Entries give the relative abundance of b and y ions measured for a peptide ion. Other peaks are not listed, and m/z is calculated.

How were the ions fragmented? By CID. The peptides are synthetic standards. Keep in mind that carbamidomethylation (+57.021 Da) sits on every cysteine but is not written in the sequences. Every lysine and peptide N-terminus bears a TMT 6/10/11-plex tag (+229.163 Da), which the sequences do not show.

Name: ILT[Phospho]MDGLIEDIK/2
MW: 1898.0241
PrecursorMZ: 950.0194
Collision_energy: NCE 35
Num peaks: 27
343.25 210 b1
376.28 290 y1
456.34 190 b2
480.30 10 y6^2
489.36 669 y2
566.33 10 y8^2
604.39 190 y3
631.85 20 y9^2
637.35 30 b3
722.35 40 y10^2
733.43 240 y4
768.39 60 b4
778.90 60 y11^2
846.51 370 y5
883.42 639 b5
940.44 130 b6
959.60 60 y6
1016.62 999 y7
1053.53 130 b7
1131.65 250 y8
1166.61 80 b8
1262.69 629 y9
1295.65 90 b9
1410.68 260 b10
1443.70 50 y10
1523.76 90 b11
1556.78 30 y11

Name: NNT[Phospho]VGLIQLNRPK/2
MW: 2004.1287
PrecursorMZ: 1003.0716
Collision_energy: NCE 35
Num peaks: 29
344.21 40 b1
376.28 170 y1
458.26 130 b2
473.33 110 y2
629.43 40 y3
634.41 20 y9^2
639.27 40 b3
683.94 30 y10^2
743.47 90 y4
766.91 70 b11^2
774.45 100 y11^2
795.36 30 b5
815.44 979 b12^2
831.47 290 y12^2
856.56 140 y5
908.44 999 b6
984.62 440 y6
1021.53 50 b7
1097.70 110 y7
1149.59 30 b8
1210.78 70 y8
1262.67 10 b9
1267.80 300 y9
1366.87 330 y10
1376.71 20 b10
1532.81 50 b11
1547.89 30 y11
1629.87 30 b12
1661.93 30 y12

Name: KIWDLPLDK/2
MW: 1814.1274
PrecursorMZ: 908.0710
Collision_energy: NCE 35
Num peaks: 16
376.28 470 y1
491.30 59 y2
501.31 59 b4^2
587.43 206 b1
614.86 59 y8^2
700.51 147 b2
701.44 323 y4
720.44 206 b8^2
814.52 852 y5
886.59 176 b3
929.55 59 y6
1001.62 999 b4
1114.70 235 b5
1115.63 206 y7
1228.71 118 y8
1439.87 441 b8

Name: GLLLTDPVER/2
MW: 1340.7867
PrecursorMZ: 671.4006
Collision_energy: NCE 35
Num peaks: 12
287.19 20 b1
400.28 30 b2
500.28 999 y4
513.36 40 b3
626.44 40 b4
716.36 10 y6
727.49 20 b5
829.44 20 y7
842.52 909 b6
942.53 20 y8
1038.64 10 b8
1167.68 30 b9

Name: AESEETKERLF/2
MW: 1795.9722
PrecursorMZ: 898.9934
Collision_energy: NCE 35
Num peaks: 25
301.21 110 b1
430.25 397 b2
435.27 287 y3
511.81 96 y6^2
517.28 137 b3
564.31 96 y4
576.33 137 y7^2
617.34 82 b7^2
640.86 27 y8^2
646.32 438 b4
681.86 260 b8^2
684.37 575 y9^2
748.89 178 y10^2
759.91 999 b9^2
775.37 602 b5
816.45 931 b10^2
876.41 452 b6
921.57 137 y5
1022.62 739 y6
1151.66 452 y7
1233.67 96 b7
1280.70 137 y8
1362.72 356 b8
1367.74 547 y9
1496.78 260 y10

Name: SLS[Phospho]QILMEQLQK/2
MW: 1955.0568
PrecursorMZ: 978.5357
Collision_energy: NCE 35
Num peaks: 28
317.20 90 b1
376.28 569 y1
430.29 340 b2
503.28 10 y6^2
504.33 270 y2
559.83 20 y7^2
597.28 30 b3
616.37 20 y8^2
617.42 290 y3
680.40 70 y9^2
725.34 90 b4
745.48 519 y4
763.90 80 y10^2
820.44 90 y11^2
838.43 500 b5
874.52 709 y5
951.51 390 b6
1005.56 699 y6
1082.55 230 b7
1118.64 999 y7
1211.59 260 b8
1231.73 340 y8
1339.65 100 b9
1359.79 549 y9
1452.74 110 b10
1526.79 80 y10
1580.80 230 b11
1639.87 20 y11

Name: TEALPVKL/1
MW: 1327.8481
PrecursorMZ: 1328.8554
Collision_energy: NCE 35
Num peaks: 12
460.26 120 b2
489.36 110 y2
531.30 220 b3
588.43 10 y3
644.38 440 b4
685.48 999 y4
741.43 60 b5
798.57 150 y5
840.50 160 b6
869.60 190 y6
998.64 100 y7
1197.76 819 b7